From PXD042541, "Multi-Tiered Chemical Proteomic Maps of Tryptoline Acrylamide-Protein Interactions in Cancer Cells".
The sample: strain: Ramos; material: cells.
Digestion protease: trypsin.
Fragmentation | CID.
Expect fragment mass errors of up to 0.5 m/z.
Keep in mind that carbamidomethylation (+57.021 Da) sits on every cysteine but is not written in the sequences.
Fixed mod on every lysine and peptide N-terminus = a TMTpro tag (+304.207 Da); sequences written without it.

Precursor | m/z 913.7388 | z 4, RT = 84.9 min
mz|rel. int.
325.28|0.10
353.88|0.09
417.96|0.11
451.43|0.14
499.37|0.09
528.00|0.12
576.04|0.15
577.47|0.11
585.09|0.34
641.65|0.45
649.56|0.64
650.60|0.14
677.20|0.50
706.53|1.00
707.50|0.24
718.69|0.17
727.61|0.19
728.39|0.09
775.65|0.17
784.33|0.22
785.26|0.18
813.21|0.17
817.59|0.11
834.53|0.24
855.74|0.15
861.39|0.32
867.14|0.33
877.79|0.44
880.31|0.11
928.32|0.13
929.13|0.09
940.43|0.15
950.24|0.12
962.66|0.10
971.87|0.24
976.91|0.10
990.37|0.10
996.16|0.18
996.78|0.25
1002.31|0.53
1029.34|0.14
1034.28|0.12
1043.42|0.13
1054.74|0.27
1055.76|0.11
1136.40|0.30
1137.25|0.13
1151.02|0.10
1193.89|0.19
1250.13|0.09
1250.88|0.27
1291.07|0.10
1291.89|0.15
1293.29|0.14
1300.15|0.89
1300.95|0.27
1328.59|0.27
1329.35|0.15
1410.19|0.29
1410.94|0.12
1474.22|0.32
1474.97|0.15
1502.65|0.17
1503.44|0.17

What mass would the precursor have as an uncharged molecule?
The expression (m/z − 1.00728) × 4 evaluates to 3650.926 Da.

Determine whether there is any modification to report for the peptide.
No modification to report.

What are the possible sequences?
HGIILNSEIATNGETSDTLNNVGYQGPTK (0.99)

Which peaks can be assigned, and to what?
451.43 = y1+, 649.56 = y3+, 325.28 = y3++, 706.53 = y4+, 353.88 = y4++, 834.53 = y5+, 417.96 = y5++, 1054.74 = y7+, 528.00 = y7++, 577.47 = y8++, 950.24 = y15++, 1043.42 = y17++, 1151.02 = y19++, 499.37 = b2+, 585.09 = b8++, 641.65 = b9++, 677.20 = b10++, 727.61 = b11++, 813.21 = b13++, 877.79 = b14++, 928.32 = b15++, 971.87 = b16++, 1029.34 = b17++, 1136.40 = b19++, 1250.13 = b21++, 1300.15 = b22++, 1328.59 = b23++, 1410.19 = b24++, 1474.22 = b25++, 1502.65 = b26++, 817.59 = y5-NH3+, 962.66 = b16-H2O++, 650.60 = y3+ M+1, 1055.76 = y7+ M+1

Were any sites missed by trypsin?
No.

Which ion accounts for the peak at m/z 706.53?
At m/z 706.53 the ion is y4+, which denotes the last 4 residues (GPTK), charge 1+.